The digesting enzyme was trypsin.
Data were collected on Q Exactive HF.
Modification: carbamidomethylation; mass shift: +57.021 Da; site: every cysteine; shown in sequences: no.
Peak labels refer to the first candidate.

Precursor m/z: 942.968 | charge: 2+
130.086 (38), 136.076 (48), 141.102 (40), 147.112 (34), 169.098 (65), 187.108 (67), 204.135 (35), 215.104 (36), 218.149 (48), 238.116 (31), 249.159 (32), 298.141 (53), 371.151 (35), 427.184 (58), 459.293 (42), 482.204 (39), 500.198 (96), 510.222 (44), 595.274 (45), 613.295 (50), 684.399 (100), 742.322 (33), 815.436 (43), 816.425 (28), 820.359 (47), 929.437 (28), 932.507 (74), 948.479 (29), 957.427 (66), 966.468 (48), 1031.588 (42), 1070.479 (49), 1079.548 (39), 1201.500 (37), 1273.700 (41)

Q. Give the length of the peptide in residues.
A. 17 residues in total.

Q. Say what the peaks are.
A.
y1-NH3 130.086
y1 147.112
a2 187.108
b2 215.104
y2 218.149
y5 459.293
y7 684.399
b13^2 742.322
y8 815.436
b7 820.359
b9 1070.479

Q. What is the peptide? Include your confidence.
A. DVDTNQFHIMPQGALAK
Assignment confidence: 0.99

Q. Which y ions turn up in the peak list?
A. y1, y2, y5, y7 and y8.

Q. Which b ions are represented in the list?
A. b2, b7, b9 and b13.

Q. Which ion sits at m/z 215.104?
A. The ion b2 accounts for m/z 215.104: the first 2 residues (DV), charge 1+.